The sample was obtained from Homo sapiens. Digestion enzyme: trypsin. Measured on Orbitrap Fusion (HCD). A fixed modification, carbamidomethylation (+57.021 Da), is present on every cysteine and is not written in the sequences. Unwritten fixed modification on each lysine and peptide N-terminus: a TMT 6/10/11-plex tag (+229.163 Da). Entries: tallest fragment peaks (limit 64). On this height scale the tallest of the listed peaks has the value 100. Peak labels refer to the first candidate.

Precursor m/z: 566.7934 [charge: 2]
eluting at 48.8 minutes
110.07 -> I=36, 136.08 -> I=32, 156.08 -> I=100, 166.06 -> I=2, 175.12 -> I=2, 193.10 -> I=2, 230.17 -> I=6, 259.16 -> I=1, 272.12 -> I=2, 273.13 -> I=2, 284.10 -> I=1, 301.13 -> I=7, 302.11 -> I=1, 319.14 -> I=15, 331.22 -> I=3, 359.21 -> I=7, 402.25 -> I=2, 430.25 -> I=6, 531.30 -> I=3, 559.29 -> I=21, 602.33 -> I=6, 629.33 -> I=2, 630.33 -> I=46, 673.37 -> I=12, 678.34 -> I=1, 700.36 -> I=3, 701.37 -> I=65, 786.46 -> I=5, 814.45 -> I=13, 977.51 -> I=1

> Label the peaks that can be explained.
y1 +H 156.08 | y2 +Y 319.14 | b1 +E 359.21 | b2 +A 430.25 | b3 +E 559.29 | b4 +A 630.33 | b5 +A 701.37 | b6 +I 814.45 | b7 +Y 977.51 | y2-H2O 301.13 | a1 331.22 | a2 402.25 | a3 531.30 | a4 602.33 | a5 673.37 | a6 786.46 | AEA internal 272.12 | imm H 110.07 | imm Y 136.08 | cleaved tag 230.17

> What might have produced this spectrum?
- EAEAAIYH (almost certain, 99%)

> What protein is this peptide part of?
Pyruvate kinase PKM (PKM, P14618), residues 384 to 391.

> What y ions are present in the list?
y1 and y2.

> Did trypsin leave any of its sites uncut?
None.

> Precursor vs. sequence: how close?
Theoretical m/z 566.7954; mass error -3.6 ppm.